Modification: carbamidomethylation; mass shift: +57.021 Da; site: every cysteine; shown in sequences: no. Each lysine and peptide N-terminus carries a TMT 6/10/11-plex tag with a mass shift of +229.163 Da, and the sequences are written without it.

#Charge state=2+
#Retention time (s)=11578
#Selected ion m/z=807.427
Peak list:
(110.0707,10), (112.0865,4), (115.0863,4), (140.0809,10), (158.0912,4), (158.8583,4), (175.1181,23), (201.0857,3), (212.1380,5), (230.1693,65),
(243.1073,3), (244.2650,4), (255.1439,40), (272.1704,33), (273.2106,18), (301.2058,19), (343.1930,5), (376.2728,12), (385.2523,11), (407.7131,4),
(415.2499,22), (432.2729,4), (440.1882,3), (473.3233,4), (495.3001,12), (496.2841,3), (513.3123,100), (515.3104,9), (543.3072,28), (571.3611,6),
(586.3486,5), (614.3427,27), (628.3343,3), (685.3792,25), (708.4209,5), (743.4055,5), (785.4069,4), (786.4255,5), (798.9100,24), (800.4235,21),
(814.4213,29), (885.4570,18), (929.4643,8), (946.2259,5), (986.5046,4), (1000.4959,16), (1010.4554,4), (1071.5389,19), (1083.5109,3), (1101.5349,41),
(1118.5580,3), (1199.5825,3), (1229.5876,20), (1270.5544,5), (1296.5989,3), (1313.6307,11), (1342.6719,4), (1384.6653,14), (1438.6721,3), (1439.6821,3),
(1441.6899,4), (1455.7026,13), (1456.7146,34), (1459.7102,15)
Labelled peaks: 175.12 y1+ +R; 272.17 y2+ +P; 385.25 y3+ +L; 513.31 y4+ +Q; 628.33 y5+ +D; 800.42 y7+ +AT; 929.46 y8+ +E; 1000.50 y9+ +A; 1071.54 y10+ +A; 1313.63 y12+ +NQ; 301.21 b1+ +A; 415.25 b2+ +N; 543.31 b3+ +Q; 614.34 b4+ +A; 685.38 b5+ +A; 814.42 b6+ +E; 885.46 b7+ +A; 986.50 b8+ +T; 1101.53 b9+ +D; 1229.59 b10+ +Q; 1342.67 b11+ +L; 158.09 y1-NH3+; 255.14 y2-NH3+; 495.30 y4-H2O+; 496.28 y4-NH3+; 1296.60 y12-NH3+; 1083.51 b9-H2O+; 273.21 a1+; 515.31 a3+; 586.35 a4+; 786.43 a6+; 798.91 parent-NH3++; 201.09 internal-AE; 243.11 internal-NQ; 112.09 Imm-R-NH3; 230.17 whole tag
Match: ANQAAEATDQLPR - 99%
Molecular formula: C64[13C]4H113N20[15N]O24 | Intensity explained: 78% | Bond coverage: 12 of 12 | Protein: Dynein heavy chain (CHLRE_01g021950v5, A0A2K3E6A9) | Residues: 5132-5144 | Order not fixed by the main ion series: none

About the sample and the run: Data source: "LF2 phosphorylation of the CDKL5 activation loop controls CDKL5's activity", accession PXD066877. The biological source of the sample is Chlamydomonas reinhardtii. Sample details: method: TMT 6-plex, Q Exactive Plus. Enzyme used for proteolysis: trypsin. Fragmented using HCD.